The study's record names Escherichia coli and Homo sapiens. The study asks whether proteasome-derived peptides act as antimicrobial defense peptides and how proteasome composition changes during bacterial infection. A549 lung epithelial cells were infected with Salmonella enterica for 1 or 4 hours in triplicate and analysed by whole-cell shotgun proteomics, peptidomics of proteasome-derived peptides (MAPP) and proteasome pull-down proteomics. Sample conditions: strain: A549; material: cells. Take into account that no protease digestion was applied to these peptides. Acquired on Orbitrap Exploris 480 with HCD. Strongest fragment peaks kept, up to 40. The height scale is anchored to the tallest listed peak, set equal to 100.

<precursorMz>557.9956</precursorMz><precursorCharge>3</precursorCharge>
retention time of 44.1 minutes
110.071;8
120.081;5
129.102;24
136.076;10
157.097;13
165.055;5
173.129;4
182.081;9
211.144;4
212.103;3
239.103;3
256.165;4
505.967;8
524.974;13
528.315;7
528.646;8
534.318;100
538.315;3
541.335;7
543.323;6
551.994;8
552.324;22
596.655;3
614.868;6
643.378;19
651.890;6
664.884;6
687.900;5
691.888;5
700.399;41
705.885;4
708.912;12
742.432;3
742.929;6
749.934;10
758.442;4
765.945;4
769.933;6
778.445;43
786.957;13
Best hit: VGVNGFGRIGRLVTRA
Probability correct: 90%
PTMs: none
Chemical formula: C73H126N26O19
Share of listed intensity explained: 53%
Cleavages seen: 4 of 15
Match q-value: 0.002
Protein match: Glyceraldehyde-3-phosphate dehydrogenase (GAPDH, P04406)
Taxon: Homo sapiens
Neutral mass: 1670.965 Da
Stretches of unproven order: G5-A16
Peak annotations: 120.081 = Imm-F | 129.102 = a2 | 157.097 = b2 | 256.165 = b3 | 505.967 = y14+++ | 524.974 = y15+++ | 551.994 = parent-H2O+++ | 552.324 = parent-NH3+++ | 614.868 = y11-NH3++ | 643.378 = y12-NH3++ | 651.890 = y12++ | 700.399 = y13-NH3++ | 708.912 = y13++ | 749.934 = y14-NH3++ | 758.442 = y14++ | 778.445 = y15-NH3++ | 786.957 = y15++